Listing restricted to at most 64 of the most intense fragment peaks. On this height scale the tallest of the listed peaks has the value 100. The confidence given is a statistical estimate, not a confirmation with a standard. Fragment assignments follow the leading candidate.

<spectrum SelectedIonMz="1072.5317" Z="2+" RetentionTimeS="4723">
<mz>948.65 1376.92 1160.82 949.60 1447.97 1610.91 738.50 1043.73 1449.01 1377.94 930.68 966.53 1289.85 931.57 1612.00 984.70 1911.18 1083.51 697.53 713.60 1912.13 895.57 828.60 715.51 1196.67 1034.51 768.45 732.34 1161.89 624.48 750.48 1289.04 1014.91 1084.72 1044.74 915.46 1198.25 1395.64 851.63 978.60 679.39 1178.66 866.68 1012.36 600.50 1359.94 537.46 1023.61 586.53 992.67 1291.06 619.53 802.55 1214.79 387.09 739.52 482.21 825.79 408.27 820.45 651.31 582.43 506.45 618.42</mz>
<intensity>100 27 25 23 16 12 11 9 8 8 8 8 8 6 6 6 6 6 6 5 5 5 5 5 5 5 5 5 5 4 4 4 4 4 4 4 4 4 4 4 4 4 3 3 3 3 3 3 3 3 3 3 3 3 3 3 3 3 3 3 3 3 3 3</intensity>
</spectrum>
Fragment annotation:
506.45: a5
624.48: y5
679.39: b6-H2O
697.53: b6
738.50: y6
739.52: y6 iso1
750.48: b7-H2O
768.45: b7
851.63: y7
930.68: y8-H2O
948.65: y8
949.60: y8 iso1
966.53: b9-H2O
1043.73: y9-H2O
1083.51: b10
1160.82: y10
1161.89: y10 iso1
1178.66: b11-H2O
1196.67: b11
1289.85: y11
1359.94: y12-NH3
1376.92: y12
1377.94: y12 iso1
1447.97: y13
1449.01: y13 iso1
1610.91: y14
1612.00: y14 iso1
1911.18: b17
1912.13: b17 iso1
Plausible peptides:
1. DAEAFYASEVLPINFKDSK [very high]
Modifications: none
Molecular formula: C98H146N22O32
Monoisotopic mass: 2143.0474 Da
Precursor mass error: +0.7 ppm
Intensity explained: 72%
From protein: Uncharacterized protein (A0AC11BDH1)
Residues: 212-230
Organism: Ovis aries

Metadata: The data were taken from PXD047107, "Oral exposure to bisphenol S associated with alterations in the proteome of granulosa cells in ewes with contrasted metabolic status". Biological source: Ovis aries. Conditions of this sample: strain: Ile-de-France; material: granulosa cells from preovulatory follicles; fraction: gel band 2. Peptides were produced with trypsin as the protease. MS used: LTQ Orbitrap Velos. Fragments were measured at unit resolution, so match them within 0.5 m/z.